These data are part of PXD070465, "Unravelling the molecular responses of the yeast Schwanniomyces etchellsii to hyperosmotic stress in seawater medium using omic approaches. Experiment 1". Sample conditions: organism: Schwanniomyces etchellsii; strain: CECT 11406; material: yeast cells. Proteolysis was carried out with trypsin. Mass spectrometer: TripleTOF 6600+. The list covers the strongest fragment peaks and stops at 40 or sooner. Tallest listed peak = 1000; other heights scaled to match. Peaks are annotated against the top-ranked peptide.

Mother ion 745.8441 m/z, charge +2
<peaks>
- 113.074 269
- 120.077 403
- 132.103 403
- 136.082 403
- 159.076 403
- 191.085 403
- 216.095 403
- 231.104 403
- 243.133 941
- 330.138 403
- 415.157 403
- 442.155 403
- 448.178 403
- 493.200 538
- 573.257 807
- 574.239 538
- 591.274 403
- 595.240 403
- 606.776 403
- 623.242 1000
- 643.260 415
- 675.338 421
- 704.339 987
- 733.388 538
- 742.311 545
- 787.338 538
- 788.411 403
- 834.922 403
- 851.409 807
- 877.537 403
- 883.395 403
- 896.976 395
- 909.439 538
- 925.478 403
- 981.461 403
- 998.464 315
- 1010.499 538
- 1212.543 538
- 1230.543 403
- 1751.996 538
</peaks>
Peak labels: y1 +L 132.103; y6 704.339; y7 +F 851.409; y8 +F 998.464; b2 +AS 159.076; b3 +G 216.095; b4 +N 330.138; b5 +Y 493.200; b7 +FF 787.338; b11 1230.543; y2-18 243.133; y5-18 573.257; y5-17 574.239; y8-17 981.461; b6-17 623.242; b8-17 883.395; b11-18 1212.543; Imm-F 120.077
Sequence: ASGNYFFLDNTEL (99%)
Mods: none
Calculated monoisotopic mass: 1489.6725 Da
Precursor mass error: +0.8 ppm
Bond coverage: 8 of 12
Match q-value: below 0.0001
Precursor neutral mass: 1489.674 Da
Stretches of unproven order: A1-S2, L8-T11